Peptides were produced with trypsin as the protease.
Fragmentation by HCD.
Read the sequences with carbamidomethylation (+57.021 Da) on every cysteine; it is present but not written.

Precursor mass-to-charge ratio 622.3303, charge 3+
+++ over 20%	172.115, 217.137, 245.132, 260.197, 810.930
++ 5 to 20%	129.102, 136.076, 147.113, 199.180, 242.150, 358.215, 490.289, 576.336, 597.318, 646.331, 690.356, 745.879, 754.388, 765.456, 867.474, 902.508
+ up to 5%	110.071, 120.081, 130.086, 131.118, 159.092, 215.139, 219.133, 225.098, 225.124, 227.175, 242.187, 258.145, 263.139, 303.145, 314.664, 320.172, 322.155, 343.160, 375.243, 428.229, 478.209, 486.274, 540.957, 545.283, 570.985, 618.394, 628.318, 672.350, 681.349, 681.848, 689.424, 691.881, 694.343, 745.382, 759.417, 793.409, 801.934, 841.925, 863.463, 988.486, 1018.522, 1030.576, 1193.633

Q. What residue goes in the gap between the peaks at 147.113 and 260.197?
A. Measured gap 113.084 versus residue mass 113.084: a match to leucine or isoleucine (L/I).

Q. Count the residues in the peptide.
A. 14 residues.

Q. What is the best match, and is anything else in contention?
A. {"MLLQWYQHFKTELK": "near certain, 99%"}

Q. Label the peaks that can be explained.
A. 110.07 is immonium H, 120.08 is immonium F, 129.10 is y1-H2O, 130.09 is y1-NH3, 136.08 is immonium Y, 147.11 is y1, 159.09 is immonium W, 199.18 is LL-CO internal, 217.14 is a2, 227.18 is LL internal, 242.15 is LQ internal, 242.19 is y2-H2O, 245.13 is b2, 260.20 is y2, 358.22 is b3, 428.23 is LQW internal, 478.21 is QWY internal, 486.27 is b4, 490.29 is y4, 540.96 is y12^3, 597.32 is y9^2, 672.35 is b5, 681.35 is y10-H2O^2, 681.85 is y10-NH3^2, 690.36 is y10^2, 745.38 is y11-H2O^2, 745.88 is y11-NH3^2, 754.39 is y11^2, 765.46 is y6, 801.93 is y12-H2O^2, 810.93 is y12^2, 867.47 is y13^2, 902.51 is y7, 1030.58 is y8, 1193.63 is y9